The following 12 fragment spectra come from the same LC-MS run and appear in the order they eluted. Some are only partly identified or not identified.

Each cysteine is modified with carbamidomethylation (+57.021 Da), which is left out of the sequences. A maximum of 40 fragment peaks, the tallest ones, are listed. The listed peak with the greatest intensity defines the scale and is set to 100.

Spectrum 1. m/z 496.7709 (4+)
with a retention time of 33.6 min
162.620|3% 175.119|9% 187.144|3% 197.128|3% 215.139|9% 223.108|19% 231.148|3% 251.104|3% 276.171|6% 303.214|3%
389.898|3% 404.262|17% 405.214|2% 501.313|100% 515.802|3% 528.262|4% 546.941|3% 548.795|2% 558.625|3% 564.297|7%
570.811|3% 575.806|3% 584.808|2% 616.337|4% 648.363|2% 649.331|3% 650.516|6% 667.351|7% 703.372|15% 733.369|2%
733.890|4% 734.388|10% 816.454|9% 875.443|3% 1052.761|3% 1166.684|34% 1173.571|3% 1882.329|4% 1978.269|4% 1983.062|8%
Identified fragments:
- y1, 175.119
- y2, 303.214
- y3, 404.262
- y4, 501.313
- y5, 616.337
- y6, 703.372
- y7, 816.454
- y9(2+), 515.802
- y13(2+), 733.890
- b2, 276.171
- b3, 405.214
- b9(2+), 528.262
- b10(2+), 584.808
- b10-H2O(2+), 575.806
- b13-H2O(2+), 733.369
- internal TI-CO, 187.144
- internal TI-H2O, 197.128
- internal TI, 215.139
Top hit: FKEINNAHTILSDPTKR
Probability correct: 99%
Mods: none

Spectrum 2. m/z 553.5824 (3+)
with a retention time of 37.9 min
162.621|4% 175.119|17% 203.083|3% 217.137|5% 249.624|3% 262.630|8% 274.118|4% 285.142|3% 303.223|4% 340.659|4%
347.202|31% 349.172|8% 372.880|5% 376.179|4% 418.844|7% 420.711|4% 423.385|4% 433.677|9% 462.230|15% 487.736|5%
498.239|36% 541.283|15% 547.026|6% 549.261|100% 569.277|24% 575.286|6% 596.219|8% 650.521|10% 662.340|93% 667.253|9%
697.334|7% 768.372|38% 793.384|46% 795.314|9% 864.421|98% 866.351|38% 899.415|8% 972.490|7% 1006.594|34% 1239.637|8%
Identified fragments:
- y1, 175.119
- y3, 347.202
- y4, 462.230
- y5, 549.261
- y6, 662.340
- y7, 793.384
- y8, 864.421
- b5, 596.219
- b6, 667.253
- b7, 795.314
- b8, 866.351
- b8(2+), 433.677
- y9-H2O(2+), 487.736
- b5-H3PO4, 498.239
- b5-H3PO4(2+), 249.624
- b6-H3PO4, 569.277
- b6-H3PO4(2+), 285.142
- b7-H3PO4, 697.334
- b7-H3PO4(2+), 349.172
- b8-H3PO4, 768.372
- b9-H3PO4, 899.415
- internal AM, 203.083
Top hit: RTGS(ph)NAQAMLSDTAR
Probability correct: 65%
Other candidates: RT(ph)GSNAQAMLSDTAR - 30%

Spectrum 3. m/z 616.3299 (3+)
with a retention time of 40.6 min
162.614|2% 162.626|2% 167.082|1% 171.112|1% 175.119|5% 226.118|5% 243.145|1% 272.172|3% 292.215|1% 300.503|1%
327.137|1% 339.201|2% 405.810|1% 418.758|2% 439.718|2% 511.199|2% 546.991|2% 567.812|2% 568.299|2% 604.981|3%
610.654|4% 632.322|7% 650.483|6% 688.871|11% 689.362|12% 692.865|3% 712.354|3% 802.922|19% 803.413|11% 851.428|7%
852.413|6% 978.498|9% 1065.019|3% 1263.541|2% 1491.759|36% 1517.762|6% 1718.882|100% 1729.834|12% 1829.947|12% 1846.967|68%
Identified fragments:
- y1, 175.119
- y8, 978.498
- y9(2+), 567.812
- y10(2+), 632.322
- y11(2+), 688.871
- y12, 1491.759
- y13(2+), 802.922
- y14, 1718.882
- b2, 243.145
- y14-NH3(2+), 851.428
- b2-NH3, 226.118
- b3-NH3, 339.201
- parent-NH3(3+), 610.654
- parent, 1846.967
Top hit: KNLDIERPTYTNLNR
Probability correct: 99%
Mods: none

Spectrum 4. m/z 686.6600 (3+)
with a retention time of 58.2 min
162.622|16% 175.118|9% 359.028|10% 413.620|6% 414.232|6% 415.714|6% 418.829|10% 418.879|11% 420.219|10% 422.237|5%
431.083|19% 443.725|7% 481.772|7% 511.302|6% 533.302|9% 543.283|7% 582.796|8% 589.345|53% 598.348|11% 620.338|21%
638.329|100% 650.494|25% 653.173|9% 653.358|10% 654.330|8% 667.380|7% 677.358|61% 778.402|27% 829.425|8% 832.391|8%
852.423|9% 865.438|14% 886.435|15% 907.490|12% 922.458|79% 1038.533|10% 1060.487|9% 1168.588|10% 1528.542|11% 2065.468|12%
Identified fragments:
- y1, 175.118
- y4, 420.219
- y5, 533.302
- y6, 620.338
- y7, 677.358
- y8, 778.402
- y9, 865.438
- y10, 922.458
- b11-H3PO4, 907.490
- b12-H3PO4, 1038.533
Top hit: KPLAAGGS(ph)VGSMGSTGSLTSGR
Probability correct: 65%
Other candidates: KPLAAGGSVGS(ph)MGSTGSLTSGR - 25%

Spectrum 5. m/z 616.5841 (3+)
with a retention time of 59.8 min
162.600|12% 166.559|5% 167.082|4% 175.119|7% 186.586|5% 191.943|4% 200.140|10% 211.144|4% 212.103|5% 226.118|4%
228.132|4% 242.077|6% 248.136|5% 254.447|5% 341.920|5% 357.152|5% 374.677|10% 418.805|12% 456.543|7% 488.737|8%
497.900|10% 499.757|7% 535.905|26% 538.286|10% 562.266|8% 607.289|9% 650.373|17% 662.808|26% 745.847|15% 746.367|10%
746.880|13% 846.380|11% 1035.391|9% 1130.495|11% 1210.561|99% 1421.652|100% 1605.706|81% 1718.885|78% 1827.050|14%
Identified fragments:
- y1, 175.119
- y5(2+), 374.677
- y7(2+), 488.737
- y8(2+), 562.266
- y9, 1210.561
- y10(2+), 662.808
- y11, 1421.652
- y12-H3PO4(2+), 745.847
- y13-H3PO4, 1605.706
- b3-H2O, 242.077
- b11-H3PO4, 1130.495
- internal PN, 212.103
Top hit: GSDS(ph)PNSFLDQECRR
Probability correct: 98%
Mods: phosphorylation on S4

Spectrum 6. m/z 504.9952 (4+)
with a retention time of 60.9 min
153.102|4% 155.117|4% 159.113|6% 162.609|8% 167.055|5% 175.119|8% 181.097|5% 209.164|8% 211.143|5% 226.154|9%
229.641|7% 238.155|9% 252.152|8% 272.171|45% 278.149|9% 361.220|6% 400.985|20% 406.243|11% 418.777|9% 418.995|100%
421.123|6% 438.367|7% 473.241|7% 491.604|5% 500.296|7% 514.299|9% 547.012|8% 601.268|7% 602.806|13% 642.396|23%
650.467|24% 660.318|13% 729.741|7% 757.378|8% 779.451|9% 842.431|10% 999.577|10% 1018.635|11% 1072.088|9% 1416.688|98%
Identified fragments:
- y1, 175.119
- y2, 272.171
- y4, 514.299
- y5, 642.396
- y6, 779.451
- y9(2+), 602.806
- y10(2+), 660.318
- y11, 1416.688
- y12(2+), 757.378
- b2, 226.154
- b5, 601.268
- b3-H2O(2+), 153.102
- b4-H3PO4, 406.243
- b5-H3PO4(2+), 252.152
Top hit: KPPT(ph)PPDDYFHKLEPR
Probability correct: 99%
Mods: phosphorylation on T4

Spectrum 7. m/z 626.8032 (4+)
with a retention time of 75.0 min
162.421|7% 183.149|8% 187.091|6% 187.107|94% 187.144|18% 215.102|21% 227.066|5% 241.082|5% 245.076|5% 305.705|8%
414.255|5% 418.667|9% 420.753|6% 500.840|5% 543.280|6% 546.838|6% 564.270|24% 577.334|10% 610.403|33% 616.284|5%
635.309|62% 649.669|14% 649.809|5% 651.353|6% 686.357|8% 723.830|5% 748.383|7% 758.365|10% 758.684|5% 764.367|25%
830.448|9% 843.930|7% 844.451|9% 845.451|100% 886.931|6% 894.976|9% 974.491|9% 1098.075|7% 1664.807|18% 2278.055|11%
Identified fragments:
- y5, 564.270
- y6, 635.309
- y7, 748.383
- y8, 845.451
- y9, 974.491
- b2, 215.102
- y10-NH3(2+), 543.280
- a2, 187.107
- internal ED-H2O, 227.066
- internal ED, 245.076
Top hit: DVEDEETWIREKEPIASSTNR
Probability correct: 90%
Mods: none

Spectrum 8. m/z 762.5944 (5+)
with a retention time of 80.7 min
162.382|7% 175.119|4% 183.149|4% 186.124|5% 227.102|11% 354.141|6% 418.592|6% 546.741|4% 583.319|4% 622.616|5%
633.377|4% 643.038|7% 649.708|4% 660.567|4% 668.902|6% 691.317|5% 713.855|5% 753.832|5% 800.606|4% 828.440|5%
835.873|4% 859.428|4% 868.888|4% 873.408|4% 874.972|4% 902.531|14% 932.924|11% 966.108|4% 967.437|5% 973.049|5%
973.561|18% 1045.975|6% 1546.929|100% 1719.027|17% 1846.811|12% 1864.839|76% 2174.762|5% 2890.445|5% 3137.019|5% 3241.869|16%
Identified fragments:
- y1, 175.119
- y7, 902.531
- y10(2+), 633.377
- y11(2+), 668.902
- y13, 1546.929
- y15, 1719.027
- b3, 354.141
- b17, 1864.839
- b17(2+), 932.924
- b19(2+), 1045.975
- internal EP, 227.102
Top hit: DTHVNLKDDGPRDNASEPEATPIALHIHNLLIHR
Probability correct: 60%

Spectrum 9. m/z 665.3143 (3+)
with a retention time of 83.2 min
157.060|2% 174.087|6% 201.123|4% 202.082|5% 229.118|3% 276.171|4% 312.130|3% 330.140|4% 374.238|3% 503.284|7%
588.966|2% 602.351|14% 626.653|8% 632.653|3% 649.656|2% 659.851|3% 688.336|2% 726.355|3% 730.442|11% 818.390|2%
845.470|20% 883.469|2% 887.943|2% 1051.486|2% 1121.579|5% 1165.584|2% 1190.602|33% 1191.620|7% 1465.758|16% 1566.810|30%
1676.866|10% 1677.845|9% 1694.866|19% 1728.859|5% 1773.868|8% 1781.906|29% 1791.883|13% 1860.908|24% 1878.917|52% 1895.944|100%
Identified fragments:
- y3, 374.238
- y4, 503.284
- y5, 602.351
- y6, 730.442
- y7, 845.470
- y9, 1121.579
- b2, 202.082
- b3, 330.140
- y10-H3PO4, 1190.602
- y11-H3PO4(2+), 659.851
- y12-H3PO4, 1465.758
- y13-H3PO4, 1566.810
- y14-H3PO4, 1694.866
- y15-H3PO4, 1781.906
- b3-H2O, 312.130
- b6-H2O, 688.336
- b9-H3PO4, 1051.486
- a2, 174.087
- parent-H3PO4(3+), 632.653
- internal VE-CO, 201.123
- internal VE, 229.118
- internal FK, 276.171
Top hit: NSQTFKS(ph)FEDKVENIK
Probability correct: 98%
Mods: phosphorylation on S7

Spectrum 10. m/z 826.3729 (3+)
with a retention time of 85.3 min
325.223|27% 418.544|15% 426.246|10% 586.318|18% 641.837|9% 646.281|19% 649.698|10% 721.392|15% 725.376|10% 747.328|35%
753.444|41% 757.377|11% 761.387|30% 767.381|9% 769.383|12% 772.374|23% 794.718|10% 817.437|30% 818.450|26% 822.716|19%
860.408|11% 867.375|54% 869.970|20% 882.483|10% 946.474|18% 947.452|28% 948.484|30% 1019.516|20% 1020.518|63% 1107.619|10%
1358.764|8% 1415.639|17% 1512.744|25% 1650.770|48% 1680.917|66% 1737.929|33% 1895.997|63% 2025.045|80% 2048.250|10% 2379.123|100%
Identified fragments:
- y6, 817.437
- y7, 946.474
- y9(2+), 586.318
- y12, 1512.744
- y6-CH4SO, 753.444
- y7-CH4SO, 882.483
- y10-H2O(2+), 641.837
- b4-H3PO4, 426.246
- b7-H3PO4, 867.375
Top hit: TVRS(ph)PYT(ph)PDEPKEPIWVM(ox)R
Probability correct: 65%
Other candidates: TVRS(ph)PY(ph)TPDEPKEPIWVM(ox)R - 10%; T(ph)VRSPYT(ph)PDEPKEPIWVM(ox)R - 5%

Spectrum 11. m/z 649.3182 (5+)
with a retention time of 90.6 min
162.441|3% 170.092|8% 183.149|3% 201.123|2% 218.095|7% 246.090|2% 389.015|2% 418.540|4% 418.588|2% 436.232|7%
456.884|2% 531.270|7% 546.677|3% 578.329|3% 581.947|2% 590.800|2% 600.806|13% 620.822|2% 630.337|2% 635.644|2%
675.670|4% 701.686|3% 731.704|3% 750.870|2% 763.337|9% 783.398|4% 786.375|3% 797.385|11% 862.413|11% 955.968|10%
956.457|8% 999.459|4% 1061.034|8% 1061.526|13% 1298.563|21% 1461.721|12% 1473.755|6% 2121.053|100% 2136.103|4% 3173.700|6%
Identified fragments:
- y3, 436.232
- y6, 763.337
- y7, 862.413
- y8, 999.459
- y10(2+), 620.822
- y13(2+), 797.385
- y16(2+), 955.968
- y18, 2121.053
- y18(2+), 1061.034
- b2, 246.090
- b14-H2O(2+), 750.870
- a2, 218.095
- internal LS, 201.123
Top hit: NMDNIKATYAPLSVMHSEKLHVDPDNFR
Probability correct: 90%
Mods: none

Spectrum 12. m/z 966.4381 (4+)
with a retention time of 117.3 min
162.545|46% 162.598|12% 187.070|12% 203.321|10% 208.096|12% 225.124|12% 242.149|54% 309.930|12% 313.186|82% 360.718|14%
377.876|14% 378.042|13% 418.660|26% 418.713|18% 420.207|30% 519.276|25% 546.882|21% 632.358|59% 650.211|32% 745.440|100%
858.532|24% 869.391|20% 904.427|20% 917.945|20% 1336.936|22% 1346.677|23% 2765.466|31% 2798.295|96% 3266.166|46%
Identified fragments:
- y4, 420.207
- y5, 519.276
- y6, 632.358
- y7, 745.440
- y8, 858.532
- b2, 242.149
- b3, 313.186
- b2-NH3, 225.124
- internal GE, 187.070
Top hit: LQALQMS(ph)DEKEEEEYEKEEVGEDGEIILVTGDK
Probability correct: 40%
Other candidates: LQALQMSDEKEEEEY(ph)EKEEVGEDGEIILVTGDK - 15%

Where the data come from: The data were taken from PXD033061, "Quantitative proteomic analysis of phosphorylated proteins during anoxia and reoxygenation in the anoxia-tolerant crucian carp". The specimen is from Carassius carassius. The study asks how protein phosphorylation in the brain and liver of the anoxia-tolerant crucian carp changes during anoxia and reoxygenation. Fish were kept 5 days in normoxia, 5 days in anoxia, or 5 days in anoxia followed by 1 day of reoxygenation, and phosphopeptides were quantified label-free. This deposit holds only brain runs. Sample conditions: material: brain; extract: phosphopeptides (TiO2 enrichment). Enzymatic digestion was performed using trypsin. The experiment used Q Exactive as its mass spectrometer.